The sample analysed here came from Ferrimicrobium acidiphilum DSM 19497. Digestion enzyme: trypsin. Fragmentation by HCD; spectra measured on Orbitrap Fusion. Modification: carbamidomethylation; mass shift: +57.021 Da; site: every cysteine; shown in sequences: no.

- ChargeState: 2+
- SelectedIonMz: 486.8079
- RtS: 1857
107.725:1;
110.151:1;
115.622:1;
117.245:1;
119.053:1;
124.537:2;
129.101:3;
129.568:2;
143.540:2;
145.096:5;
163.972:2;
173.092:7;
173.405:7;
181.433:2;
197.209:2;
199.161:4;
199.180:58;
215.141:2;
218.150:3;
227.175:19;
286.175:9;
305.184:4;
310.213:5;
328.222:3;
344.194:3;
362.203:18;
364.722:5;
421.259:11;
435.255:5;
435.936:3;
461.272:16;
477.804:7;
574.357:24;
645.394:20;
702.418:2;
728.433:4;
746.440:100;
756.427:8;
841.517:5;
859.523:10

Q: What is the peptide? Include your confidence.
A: {"LLTALVGSAK": "near certain"}

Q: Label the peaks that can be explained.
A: {"218.150": "y2+", "305.184": "y3+", "362.203": "y4+", "461.272": "y5+", "574.357": "y6+", "645.394": "y7+", "746.440": "y8+", "859.523": "y9+", "227.175": "b2+", "328.222": "b3+", "129.101": "y1-H2O+", "344.194": "y4-H2O+", "728.433": "y8-H2O+", "364.722": "y8-H2O++", "841.517": "y9-H2O+", "421.259": "y9-H2O++", "310.213": "b3-H2O+", "199.180": "a2+", "477.804": "precursor-H2O++", "145.096": "int TA-CO", "173.092": "int TA", "215.141": "int LT", "286.175": "int LTA"}

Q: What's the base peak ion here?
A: Ion: y8+. m/z: 746.440. Corresponds to the last 8 residues (TALVGSAK), charge 1+.

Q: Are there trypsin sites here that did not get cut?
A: No site was missed.

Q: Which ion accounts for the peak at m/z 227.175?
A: The identity of the m/z 227.175 peak is b2+: the first 2 residues (LL), charge 1+.

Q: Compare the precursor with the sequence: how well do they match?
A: Using the theoretical m/z of 486.8080, one obtains an error of -0.3 ppm.